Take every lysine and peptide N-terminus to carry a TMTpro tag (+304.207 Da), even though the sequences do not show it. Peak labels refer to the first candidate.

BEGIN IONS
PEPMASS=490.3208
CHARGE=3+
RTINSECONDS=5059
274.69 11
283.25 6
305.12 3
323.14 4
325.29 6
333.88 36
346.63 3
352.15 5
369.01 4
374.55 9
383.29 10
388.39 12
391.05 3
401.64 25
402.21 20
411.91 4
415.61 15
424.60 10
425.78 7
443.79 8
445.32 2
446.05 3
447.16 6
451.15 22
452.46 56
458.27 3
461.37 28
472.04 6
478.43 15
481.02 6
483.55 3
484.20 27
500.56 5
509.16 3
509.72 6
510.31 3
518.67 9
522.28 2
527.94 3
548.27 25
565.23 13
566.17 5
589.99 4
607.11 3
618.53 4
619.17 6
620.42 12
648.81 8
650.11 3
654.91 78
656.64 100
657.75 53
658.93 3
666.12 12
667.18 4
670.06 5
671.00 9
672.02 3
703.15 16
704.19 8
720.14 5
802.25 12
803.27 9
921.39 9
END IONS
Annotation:
452.46  b5-H2O++
461.37  b5++ or b1
548.27  y2
451.15  y1
274.69  y2++
921.39  b5
619.17  y3
509.72  b6++
Best candidate: RYILAPK
ID confidence: 0.85
Competing matches: another sequence or form, 0.15
Explained intensity: 20%; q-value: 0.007; Measured neutral mass: 1467.941 Da; Order taken from the database: R1-L4

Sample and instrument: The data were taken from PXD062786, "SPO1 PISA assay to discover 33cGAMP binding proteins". Source species: Bacillus phage SPO1. Conditions of this sample: material: phage-infected cell lysate; extract: soluble protein after heat treatment (PISA); multiplexed conditions: buffer control, 3′3′-cGAMP 200 µM, 3′3′-cGG 200 µM; heat gradient 48–58 °C. For digestion, trypsin was used. The fragmentation method was CID, and the measurements were made on Orbitrap Eclipse. Fragment m/z values are accurate only to about 0.5.